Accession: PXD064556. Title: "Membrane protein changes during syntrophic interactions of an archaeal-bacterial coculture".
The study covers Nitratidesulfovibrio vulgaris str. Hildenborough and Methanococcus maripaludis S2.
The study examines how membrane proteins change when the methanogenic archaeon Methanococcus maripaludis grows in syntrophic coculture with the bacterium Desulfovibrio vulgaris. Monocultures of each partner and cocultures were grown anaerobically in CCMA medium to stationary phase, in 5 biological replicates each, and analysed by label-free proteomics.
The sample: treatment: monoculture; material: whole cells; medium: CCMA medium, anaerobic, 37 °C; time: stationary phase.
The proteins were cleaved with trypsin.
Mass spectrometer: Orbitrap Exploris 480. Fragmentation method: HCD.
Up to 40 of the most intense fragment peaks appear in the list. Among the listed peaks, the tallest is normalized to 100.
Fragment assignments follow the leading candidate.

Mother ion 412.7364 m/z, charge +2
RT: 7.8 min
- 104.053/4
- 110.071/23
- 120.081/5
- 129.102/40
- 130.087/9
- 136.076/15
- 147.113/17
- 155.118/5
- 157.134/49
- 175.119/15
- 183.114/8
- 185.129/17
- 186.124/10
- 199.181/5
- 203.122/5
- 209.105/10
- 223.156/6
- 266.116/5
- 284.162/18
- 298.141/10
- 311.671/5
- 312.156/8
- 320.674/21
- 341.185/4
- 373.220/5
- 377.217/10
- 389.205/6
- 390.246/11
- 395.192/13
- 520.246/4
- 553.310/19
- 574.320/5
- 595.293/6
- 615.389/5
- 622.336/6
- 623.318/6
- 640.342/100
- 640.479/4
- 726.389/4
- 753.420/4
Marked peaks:
175.119: y1 +R
390.246: y3 +SK
553.310: y4 +Y
640.342: y5 +S
320.674: y5(2+)
753.420: y6 +L
377.217: y6(2+)
185.129: b2 +AL
373.220: y3-NH3
622.336: y5-H2O
623.318: y5-NH3
311.671: y5-H2O(2+)
157.134: a2
136.076: Imm-Y
Best match: ALSYSKR
Confidence: 0.99
Calculated monoisotopic mass: 823.4552 Da
Precursor error: +3.7 ppm
Intensity explained: 54%
Backbone bonds with an ion: 5 of 6
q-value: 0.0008
From protein: Aminotransferase (Subgroup I) (MMP0096, Q6M122)
Position in protein: 2-8